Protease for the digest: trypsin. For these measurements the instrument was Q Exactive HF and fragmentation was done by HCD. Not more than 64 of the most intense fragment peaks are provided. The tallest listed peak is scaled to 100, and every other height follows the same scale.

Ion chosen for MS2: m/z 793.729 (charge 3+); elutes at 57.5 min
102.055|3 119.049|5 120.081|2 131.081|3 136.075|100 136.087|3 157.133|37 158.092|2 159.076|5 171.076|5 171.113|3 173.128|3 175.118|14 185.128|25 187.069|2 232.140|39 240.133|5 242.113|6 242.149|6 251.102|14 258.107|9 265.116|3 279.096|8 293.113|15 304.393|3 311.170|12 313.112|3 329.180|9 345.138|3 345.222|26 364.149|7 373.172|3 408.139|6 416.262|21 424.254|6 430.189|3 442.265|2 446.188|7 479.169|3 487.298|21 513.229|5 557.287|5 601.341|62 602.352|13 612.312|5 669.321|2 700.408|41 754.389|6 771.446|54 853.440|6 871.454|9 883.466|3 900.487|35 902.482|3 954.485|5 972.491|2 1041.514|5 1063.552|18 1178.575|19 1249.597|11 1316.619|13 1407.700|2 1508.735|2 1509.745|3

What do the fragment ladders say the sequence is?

For the precursor at m/z 793.729 in charge state 3+, the neutral mass is 2378.165 Da.

y ladder from the C-terminus, baseline water + proton = 19.018:
y1 175.118: +156.100 = R
y2 232.140: +57.022 = G
y3 345.222: +113.082 = L/I
y4 416.262: +71.040 = A
y5 487.298: +71.036 = A
y6 601.341: +114.043 = N
y7 700.408: +99.067 = V
y8 771.446: +71.038 = A
y9 900.487: +129.041 = E
y10 1063.552: +163.065 = Y
y11 1178.575: +115.023 = D
y12 1249.597: +71.022 = A
Last y -> MH+ (whole peptide): 1129.58 = a gap of unknown composition

We read the b series from the N-terminus, starting from a proton (1.007):
b2 185.128: +184.121 = maybe A + L/I; order not shown
b3 242.149: +57.021 = G
b4 329.180: +87.031 = S
b5 442.265: +113.085 = L/I
b6 557.287: +115.022 = D
b ion 871.454: +314.167 = maybe K + W; order not shown
b ion 972.491: +101.037 = T
b ion 1316.619: +344.128 = a gap of unknown composition

Given the precursor mass, the b ion at 972.491 and the y ion at 1249.597 break bonds that are 158.09 apart: a gap of unknown composition

The steps fix <gap 184.121>GSLD<gap 314.167>T<gap 158.09>ADYEAVNAALGR, where a mass stands for residues that they leave open. Read L as L or I.

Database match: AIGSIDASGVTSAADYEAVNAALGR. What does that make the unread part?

AI weighs 184.121, for the gap of 184.121.
ASGV weighs 314.159, for the gap of 314.167.
SA weighs 158.069, for the gap of 158.09.
Whole peptide: calculated 2378.171 Da, measured 2378.165.

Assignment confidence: near certain
Matched peaks: 102.055 is imm. E, 131.081 is AS-CO internal, 136.075 is imm. Y, 157.133 is a2, 158.092 is y1-NH3, 159.076 is AS internal, 171.113 is IG internal, 175.118 is y1, 185.128 is b2, 187.069 is DA internal, 232.140 is y2, 242.149 is b3, 251.102 is DY-CO internal, 258.107 is AAD internal, 265.116 is YE-CO internal, 279.096 is DY internal, 293.113 is YE internal, 311.170 is b4-H2O, 329.180 is b4, 345.138 is SAAD internal, 345.222 is y3, 364.149 is YEA internal, 373.172 is GSID internal, 408.139 is DYE internal, 416.262 is y4, 424.254 is b5-H2O, 442.265 is b5, 487.298 is y5, 557.287 is b6, 601.341 is y6, 700.408 is y7, 771.446 is y8, 853.440 is b10-H2O, 871.454 is b10, 883.466 is y9-NH3, 900.487 is y9, 954.485 is b11-H2O, 972.491 is b11, 1041.514 is b12-H2O, 1063.552 is y10, 1178.575 is y11, 1249.597 is y12, 1316.619 is b15, 1407.700 is y14, 1508.735 is y15, 1509.745 is y15 iso1